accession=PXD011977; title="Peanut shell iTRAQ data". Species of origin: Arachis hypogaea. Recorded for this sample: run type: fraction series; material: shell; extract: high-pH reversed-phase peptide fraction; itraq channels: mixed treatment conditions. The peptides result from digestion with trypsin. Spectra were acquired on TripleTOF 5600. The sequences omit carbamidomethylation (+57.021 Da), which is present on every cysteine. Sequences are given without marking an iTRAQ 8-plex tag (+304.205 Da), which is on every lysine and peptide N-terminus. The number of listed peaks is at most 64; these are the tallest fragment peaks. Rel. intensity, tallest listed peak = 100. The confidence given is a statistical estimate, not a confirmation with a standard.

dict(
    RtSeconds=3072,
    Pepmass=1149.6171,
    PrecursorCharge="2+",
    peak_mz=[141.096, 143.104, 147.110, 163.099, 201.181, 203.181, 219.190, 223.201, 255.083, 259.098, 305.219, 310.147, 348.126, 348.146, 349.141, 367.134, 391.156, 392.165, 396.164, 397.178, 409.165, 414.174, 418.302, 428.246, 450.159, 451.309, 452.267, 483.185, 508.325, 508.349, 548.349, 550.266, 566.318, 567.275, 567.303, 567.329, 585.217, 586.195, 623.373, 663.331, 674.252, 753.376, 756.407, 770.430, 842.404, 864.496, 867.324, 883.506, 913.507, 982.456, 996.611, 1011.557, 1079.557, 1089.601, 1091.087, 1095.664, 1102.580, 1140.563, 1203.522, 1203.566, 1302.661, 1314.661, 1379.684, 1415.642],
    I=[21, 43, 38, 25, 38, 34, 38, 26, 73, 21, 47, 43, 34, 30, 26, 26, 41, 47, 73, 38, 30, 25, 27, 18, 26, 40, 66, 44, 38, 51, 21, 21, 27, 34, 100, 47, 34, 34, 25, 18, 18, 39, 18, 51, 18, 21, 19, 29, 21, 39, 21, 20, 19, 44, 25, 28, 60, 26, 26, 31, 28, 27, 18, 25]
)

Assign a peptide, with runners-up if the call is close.
FN(+0.98)GESTFDVLIFDGK
Assignment confidence: probable

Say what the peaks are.
567.303 b2, 508.349 y2, 770.430 y4, 451.309 y1, 753.376 b4, 1203.566 b8, 883.506 y5, 1095.664 y7, 623.373 y3, 548.349 y7(2+), 996.611 y6

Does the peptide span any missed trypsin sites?
There are none.

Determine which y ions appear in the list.
y1, y2, y3, y4, y5, y6 and y7.

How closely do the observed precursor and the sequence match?
The mass error is +6.8 ppm, as the calculated m/z is 1149.6093.